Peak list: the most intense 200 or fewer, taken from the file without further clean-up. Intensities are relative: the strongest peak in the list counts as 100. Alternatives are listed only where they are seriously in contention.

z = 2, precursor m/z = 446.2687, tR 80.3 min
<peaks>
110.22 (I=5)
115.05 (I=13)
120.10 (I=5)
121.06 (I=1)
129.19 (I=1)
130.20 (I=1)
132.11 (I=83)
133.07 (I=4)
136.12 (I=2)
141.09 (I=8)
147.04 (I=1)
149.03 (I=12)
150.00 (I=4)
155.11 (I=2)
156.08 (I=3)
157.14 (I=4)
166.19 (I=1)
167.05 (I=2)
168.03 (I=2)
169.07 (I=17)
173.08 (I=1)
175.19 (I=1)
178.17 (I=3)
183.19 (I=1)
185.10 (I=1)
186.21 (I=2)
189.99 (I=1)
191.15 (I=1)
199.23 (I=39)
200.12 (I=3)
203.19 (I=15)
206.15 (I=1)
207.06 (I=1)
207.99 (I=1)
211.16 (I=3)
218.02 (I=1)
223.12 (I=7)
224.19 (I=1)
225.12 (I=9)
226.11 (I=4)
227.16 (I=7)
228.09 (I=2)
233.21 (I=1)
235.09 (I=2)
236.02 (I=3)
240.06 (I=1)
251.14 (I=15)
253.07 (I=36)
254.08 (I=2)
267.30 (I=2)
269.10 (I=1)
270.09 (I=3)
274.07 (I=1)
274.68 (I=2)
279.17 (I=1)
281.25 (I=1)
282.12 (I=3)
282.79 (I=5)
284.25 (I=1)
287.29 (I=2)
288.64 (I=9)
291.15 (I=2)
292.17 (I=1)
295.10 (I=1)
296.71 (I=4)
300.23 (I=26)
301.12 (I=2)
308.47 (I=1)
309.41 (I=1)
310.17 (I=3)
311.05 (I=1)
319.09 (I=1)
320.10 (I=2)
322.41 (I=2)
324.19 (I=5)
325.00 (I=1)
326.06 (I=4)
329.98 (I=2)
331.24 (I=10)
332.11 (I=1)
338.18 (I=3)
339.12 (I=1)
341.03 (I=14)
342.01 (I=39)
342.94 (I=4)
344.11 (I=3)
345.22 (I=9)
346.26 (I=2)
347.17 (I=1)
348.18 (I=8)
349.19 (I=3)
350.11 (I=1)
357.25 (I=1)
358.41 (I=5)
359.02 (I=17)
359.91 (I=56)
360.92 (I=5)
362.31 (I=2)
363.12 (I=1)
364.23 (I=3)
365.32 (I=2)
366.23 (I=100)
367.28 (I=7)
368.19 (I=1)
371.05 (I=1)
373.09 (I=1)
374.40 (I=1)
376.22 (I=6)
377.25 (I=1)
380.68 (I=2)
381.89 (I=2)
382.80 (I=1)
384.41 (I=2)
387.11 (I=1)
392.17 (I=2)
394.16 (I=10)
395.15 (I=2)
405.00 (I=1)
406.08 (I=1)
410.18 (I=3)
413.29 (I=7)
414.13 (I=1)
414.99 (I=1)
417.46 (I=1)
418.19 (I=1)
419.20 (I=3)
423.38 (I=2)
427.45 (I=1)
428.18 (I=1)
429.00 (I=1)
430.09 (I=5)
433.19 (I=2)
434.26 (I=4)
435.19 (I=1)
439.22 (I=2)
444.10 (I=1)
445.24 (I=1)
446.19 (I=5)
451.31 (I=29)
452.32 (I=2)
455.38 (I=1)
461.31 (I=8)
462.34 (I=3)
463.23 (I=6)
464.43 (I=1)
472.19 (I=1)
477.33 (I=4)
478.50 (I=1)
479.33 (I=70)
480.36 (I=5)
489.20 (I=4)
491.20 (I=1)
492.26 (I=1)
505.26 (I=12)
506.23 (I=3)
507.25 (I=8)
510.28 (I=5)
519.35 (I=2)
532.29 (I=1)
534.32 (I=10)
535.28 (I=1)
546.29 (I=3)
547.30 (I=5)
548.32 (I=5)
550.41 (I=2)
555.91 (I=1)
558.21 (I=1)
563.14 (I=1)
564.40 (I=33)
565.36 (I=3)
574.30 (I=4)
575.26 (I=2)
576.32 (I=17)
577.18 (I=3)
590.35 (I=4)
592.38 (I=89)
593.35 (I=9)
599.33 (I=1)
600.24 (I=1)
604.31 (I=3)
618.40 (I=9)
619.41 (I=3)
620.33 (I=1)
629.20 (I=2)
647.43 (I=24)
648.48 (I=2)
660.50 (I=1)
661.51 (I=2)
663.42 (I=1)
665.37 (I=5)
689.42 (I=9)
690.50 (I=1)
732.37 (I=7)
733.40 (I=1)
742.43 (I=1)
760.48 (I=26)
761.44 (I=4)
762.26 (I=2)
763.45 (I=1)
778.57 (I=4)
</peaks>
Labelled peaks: 132.11 y1 +L, 203.19 y2 +A, 300.23 y3 +P, 413.29 y4 +L, 665.37 y6 +DH, 778.57 y7 +L, 227.16 b2 +LL, 479.33 b4 +DH, 592.38 b5 +L, 689.42 b6 +P, 345.22 b6++, 760.48 b7 +A, 647.43 y6-H2O, 324.19 b3-H2O, 461.31 b4-H2O, 199.23 a2, 451.31 a4, 414.13 y4 M+1, 462.34 b4-H2O M+1, 480.36 b4 M+1, 593.35 b5 M+1, 648.48 y6-H2O M+1, 690.50 b6 M+1, 761.44 b7 M+1
Rank 1: LLDHLPAL 99%
Chemical formula: C42H70N10O11
Bond coverage: 6 of 7
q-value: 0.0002
Neutral mass: 890.523 Da
Residues whose order the peaks leave open: D3-H4

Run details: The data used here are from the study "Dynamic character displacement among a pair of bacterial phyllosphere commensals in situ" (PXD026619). Species listed for the study: Rhizobium sp. Leaf68 and Sphingomonas sp. Leaf257. The peptides come from proteins digested with trypsin. The instrument was Orbitrap Fusion, and the fragmentation method was HCD. Expect fragment mass errors of up to 0.5 m/z.